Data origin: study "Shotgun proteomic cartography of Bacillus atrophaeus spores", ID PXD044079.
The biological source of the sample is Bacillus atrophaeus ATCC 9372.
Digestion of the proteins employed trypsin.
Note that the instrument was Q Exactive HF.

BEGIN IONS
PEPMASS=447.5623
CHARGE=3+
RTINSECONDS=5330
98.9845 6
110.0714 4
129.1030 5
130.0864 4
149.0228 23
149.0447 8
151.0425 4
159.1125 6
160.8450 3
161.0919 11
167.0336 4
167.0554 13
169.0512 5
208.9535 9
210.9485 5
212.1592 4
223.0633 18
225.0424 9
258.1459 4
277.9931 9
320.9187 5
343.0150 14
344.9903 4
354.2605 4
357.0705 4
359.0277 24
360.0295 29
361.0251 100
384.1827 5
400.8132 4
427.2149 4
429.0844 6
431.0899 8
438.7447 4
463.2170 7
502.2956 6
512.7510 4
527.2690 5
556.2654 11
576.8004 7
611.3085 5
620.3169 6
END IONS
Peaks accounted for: y1-H2O at 129.1030 | y1-NH3 at 130.0864 | y3²⁺ at 159.1125 | y8²⁺ at 438.7447 | y11-H2O²⁺ at 611.3085 | y11²⁺ at 620.3169
Peptide call: TFTDEPYGIAVK
ID confidence: high
Mods: none; Formula: C62H93N13O20; Theoretical neutral mass: 1339.6660 Da; Intensity explained: 7%; Bond coverage: 3 of 11; Source protein: Glutamine ABC transporter (Glutamine-binding lipoprotein) (BATR1942_11435, A0ABM5LZH1); Position in protein: 227-238; Organism: Bacillus atrophaeus; Measured neutral mass: 1339.665 Da